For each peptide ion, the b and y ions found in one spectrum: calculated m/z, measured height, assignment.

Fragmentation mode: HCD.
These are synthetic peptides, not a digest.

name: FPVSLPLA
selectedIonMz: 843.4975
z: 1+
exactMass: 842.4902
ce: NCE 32
peak_mz | intensity | assignment
----- | ----- | -----
203.139 | 0.10 | y2
245.128 | 0.41 | b2
300.192 | 1.00 | y3
344.197 | 0.38 | b3
413.276 | 0.21 | y4
431.229 | 0.57 | b4
544.313 | 0.40 | b5
641.366 | 0.06 | b6
//

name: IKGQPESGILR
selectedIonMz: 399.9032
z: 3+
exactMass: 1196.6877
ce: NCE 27
peak_mz | intensity | assignment
----- | ----- | -----
175.119 | 0.10 | y1
201.147 | 0.01 | y3²⁺
242.186 | 0.05 | b2
262.663 | 0.05 | b5²⁺
273.174 | 0.02 | y5²⁺
288.203 | 0.16 | y2
327.184 | 0.04 | b6²⁺
386.222 | 0.13 | y7²⁺
401.287 | 0.08 | y3
427.266 | 0.17 | b4
458.309 | 0.35 | y4
512.295 | 0.06 | b10²⁺
524.319 | 0.05 | b5
542.809 | 0.11 | y10²⁺
545.341 | 1.00 | y5
653.362 | 0.03 | b6
674.383 | 0.08 | y6
771.436 | 0.05 | y7
797.415 | 0.02 | b8
//

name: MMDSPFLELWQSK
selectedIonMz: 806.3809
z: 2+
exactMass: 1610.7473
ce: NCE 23
peak_mz | intensity | assignment
----- | ----- | -----
234.145 | 0.21 | y2
263.088 | 0.36 | b2
362.203 | 0.19 | y3
378.115 | 0.28 | b3
465.147 | 0.43 | b4
548.283 | 0.18 | y4
574.311 | 0.29 | y9²⁺
617.827 | 0.14 | y10²⁺
661.367 | 0.17 | y5
709.268 | 0.13 | b6
790.409 | 0.32 | y6
822.352 | 0.12 | b7
1147.615 | 1.00 | y9
1234.647 | 0.31 | y10
1349.674 | 0.60 | y11
//

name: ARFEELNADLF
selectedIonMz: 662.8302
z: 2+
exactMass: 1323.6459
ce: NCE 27
peak_mz | intensity | assignment
----- | ----- | -----
166.086 | 0.18 | y1
228.146 | 0.01 | b2
279.170 | 0.13 | y2
373.695 | 0.02 | b6²⁺
430.717 | 0.10 | b7²⁺
466.235 | 0.09 | b8²⁺
504.257 | 0.05 | b4
523.749 | 0.09 | b9²⁺
580.291 | 0.01 | b10²⁺
633.299 | 0.15 | b5
746.383 | 0.19 | b6
860.426 | 0.15 | b7
931.463 | 0.10 | b8
1046.490 | 1.00 | b9
1159.574 | 0.18 | b10
//

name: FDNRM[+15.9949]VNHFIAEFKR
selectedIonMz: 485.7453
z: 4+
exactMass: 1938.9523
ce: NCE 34
peak_mz | intensity | assignment
----- | ----- | -----
175.119 | 0.66 | y1
225.645 | 0.86 | y3²⁺
263.103 | 0.12 | b2
267.127 | 0.04 | b4²⁺
290.166 | 0.02 | y4²⁺
303.214 | 0.50 | y2
325.685 | 0.13 | y5²⁺
340.645 | 0.06 | b5²⁺
349.863 | 0.11 | y8³⁺
382.227 | 0.13 | y6²⁺
387.877 | 0.02 | y9³⁺
393.178 | 0.03 | b9³⁺
447.200 | 0.04 | b7²⁺
450.282 | 0.65 | y3
455.761 | 0.21 | y7²⁺
515.730 | 0.72 | b8²⁺
521.945 | 0.01 | y12³⁺
524.290 | 0.24 | y8²⁺
533.247 | 0.03 | b4
559.960 | 0.12 | y13³⁺
579.325 | 0.46 | y4
589.264 | 0.37 | b9²⁺
598.302 | 0.26 | y14³⁺
630.846 | 0.02 | y10²⁺
645.806 | 0.11 | b10²⁺
650.362 | 1.00 | y5
680.282 | 0.05 | b5
681.325 | 0.08 | b11²⁺
704.364 | 0.04 | y11²⁺
745.846 | 0.04 | b12²⁺
763.446 | 0.53 | y6
779.350 | 0.04 | b6
819.380 | 0.03 | b13²⁺
893.393 | 0.11 | b7
910.515 | 0.23 | y7
1030.452 | 0.03 | b8
1047.573 | 0.01 | y8
//

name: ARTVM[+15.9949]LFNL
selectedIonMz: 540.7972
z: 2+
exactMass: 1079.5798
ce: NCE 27
peak_mz | intensity | assignment
----- | ----- | -----
132.102 | 0.13 | y1
246.145 | 0.47 | y2
288.152 | 0.16 | b5²⁺
344.694 | 0.21 | b6²⁺
393.213 | 0.07 | y3
418.228 | 0.18 | b7²⁺
428.262 | 0.09 | b4
475.250 | 0.09 | b8²⁺
506.297 | 0.03 | y4
575.297 | 0.48 | b5
688.381 | 0.99 | b6
835.449 | 1.00 | b7
949.492 | 0.35 | b8
//

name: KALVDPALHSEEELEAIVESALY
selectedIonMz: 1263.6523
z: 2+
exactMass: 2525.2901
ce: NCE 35
peak_mz | intensity | assignment
----- | ----- | -----
182.081 | 0.02 | y1
200.139 | 0.02 | b2
295.165 | 0.05 | y2
313.223 | 0.03 | b3
412.292 | 0.08 | b4
527.319 | 0.26 | b5
581.317 | 0.02 | b11²⁺
645.838 | 0.04 | b12²⁺
695.409 | 0.03 | b7
710.359 | 0.23 | b13²⁺
766.901 | 0.19 | b14²⁺
808.493 | 0.05 | b8
831.423 | 0.46 | b15²⁺
866.941 | 1.00 | b16²⁺
923.483 | 0.37 | b17²⁺
945.552 | 0.06 | b9
973.017 | 0.12 | b18²⁺
1032.584 | 0.01 | b10
1037.539 | 0.04 | b19²⁺
1081.055 | 0.02 | b20²⁺
1107.544 | 0.03 | y20²⁺
1116.573 | 0.03 | b21²⁺
1161.626 | 0.02 | b11
1290.669 | 0.01 | b12
1419.711 | 0.01 | b13
//

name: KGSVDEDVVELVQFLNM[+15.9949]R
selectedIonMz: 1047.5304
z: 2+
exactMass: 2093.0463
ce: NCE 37
peak_mz | intensity | assignment
----- | ----- | -----
175.119 | 0.52 | y1
186.124 | 0.27 | b2
273.156 | 0.30 | b3
372.224 | 0.36 | b4
436.197 | 0.16 | y3
487.251 | 0.70 | b5
549.281 | 0.11 | y4
616.294 | 0.32 | b6
696.350 | 0.16 | y5
731.321 | 1.00 | b7
824.408 | 0.23 | y6
830.389 | 0.55 | b8
911.456 | 0.07 | y15²⁺
923.477 | 0.16 | y7
929.457 | 0.29 | b9
1036.561 | 0.20 | y8
1058.500 | 0.29 | b10
1165.603 | 0.29 | y9
1171.584 | 0.21 | b11
1264.672 | 0.34 | y10
1270.652 | 0.21 | b12
1363.740 | 0.09 | y11
1398.711 | 0.07 | b13
1478.767 | 0.07 | y12
1545.780 | 0.07 | b14
1607.810 | 0.09 | y13
1658.864 | 0.73 | b15
//